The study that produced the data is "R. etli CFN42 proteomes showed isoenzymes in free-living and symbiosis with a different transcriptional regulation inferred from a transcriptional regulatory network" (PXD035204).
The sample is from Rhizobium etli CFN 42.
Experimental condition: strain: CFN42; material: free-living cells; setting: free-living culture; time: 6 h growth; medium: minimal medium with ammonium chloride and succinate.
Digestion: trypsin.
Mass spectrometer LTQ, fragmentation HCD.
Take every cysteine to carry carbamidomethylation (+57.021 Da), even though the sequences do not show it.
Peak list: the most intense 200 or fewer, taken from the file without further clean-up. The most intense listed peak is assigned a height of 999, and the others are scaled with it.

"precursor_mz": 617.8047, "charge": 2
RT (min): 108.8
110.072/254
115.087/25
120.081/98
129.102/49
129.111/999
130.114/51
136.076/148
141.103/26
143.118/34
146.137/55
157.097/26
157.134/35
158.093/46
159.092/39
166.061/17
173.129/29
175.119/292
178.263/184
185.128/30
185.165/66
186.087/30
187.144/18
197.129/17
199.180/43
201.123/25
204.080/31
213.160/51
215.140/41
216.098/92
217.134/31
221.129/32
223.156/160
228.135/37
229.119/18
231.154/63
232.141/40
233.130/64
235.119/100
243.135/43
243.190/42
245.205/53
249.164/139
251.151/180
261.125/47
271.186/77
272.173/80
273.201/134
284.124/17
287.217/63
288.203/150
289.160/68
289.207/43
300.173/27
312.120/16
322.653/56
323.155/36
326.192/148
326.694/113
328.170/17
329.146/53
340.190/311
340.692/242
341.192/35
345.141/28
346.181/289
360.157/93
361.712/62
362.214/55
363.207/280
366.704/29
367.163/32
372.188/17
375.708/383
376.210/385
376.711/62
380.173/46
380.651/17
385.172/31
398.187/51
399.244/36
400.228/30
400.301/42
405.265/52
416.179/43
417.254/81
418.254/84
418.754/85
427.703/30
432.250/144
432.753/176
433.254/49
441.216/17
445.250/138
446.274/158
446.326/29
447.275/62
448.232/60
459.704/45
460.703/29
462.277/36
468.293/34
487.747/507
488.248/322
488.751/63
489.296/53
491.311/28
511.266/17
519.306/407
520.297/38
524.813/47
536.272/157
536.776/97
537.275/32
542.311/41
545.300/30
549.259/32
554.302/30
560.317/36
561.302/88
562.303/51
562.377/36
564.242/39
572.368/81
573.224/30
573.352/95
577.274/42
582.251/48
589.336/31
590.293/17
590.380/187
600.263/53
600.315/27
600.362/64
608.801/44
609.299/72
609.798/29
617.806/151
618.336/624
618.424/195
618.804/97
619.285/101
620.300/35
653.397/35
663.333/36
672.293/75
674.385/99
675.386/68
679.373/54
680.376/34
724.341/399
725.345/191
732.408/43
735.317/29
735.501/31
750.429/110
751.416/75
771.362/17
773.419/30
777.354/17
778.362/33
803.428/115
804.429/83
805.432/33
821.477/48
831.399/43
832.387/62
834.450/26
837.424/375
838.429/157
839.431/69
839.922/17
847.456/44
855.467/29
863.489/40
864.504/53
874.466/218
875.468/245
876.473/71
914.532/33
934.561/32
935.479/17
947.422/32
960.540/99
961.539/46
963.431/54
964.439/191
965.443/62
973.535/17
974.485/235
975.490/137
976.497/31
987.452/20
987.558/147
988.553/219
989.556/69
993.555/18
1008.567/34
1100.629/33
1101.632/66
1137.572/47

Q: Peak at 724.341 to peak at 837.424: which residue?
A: The separation is 113.083, consistent with leucine or isoleucine (L/I) at residue mass 113.084.

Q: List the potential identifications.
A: YPHLFESWR
Reliability: 0.99

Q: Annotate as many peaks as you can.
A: imm(H) at 110.07, imm(F) at 120.08, imm(Y) at 136.08, y1-NH3 at 158.09, imm(W) at 159.09, y1 at 175.12, a2 at 233.13, b2 at 261.13, b3-H2O at 380.17, b3 at 398.19, y3 at 448.23, y7^2 at 487.75, y7^2+i at 488.25, y7^2+2i at 488.75, b4 at 511.27, y8^2 at 536.27, y8^2+i at 536.78, y8^2+2i at 537.28, y4 at 577.27, prec-H2O^2 at 608.80, prec-NH3^2 at 609.30, prec-NH3^2+i at 609.80, prec^2 at 617.81, y5 at 724.34, y5+i at 725.35, y6 at 837.42, y6+i at 838.43, y6+2i at 839.43, y7 at 974.49, y7+i at 975.49, y7+2i at 976.50

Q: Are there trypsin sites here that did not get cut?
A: Count: 0.

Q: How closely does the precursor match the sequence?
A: Theoretical m/z 617.8038; mass error +1.4 ppm.

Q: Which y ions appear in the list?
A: y1, y3, y4, y5, y6, y7 and y8.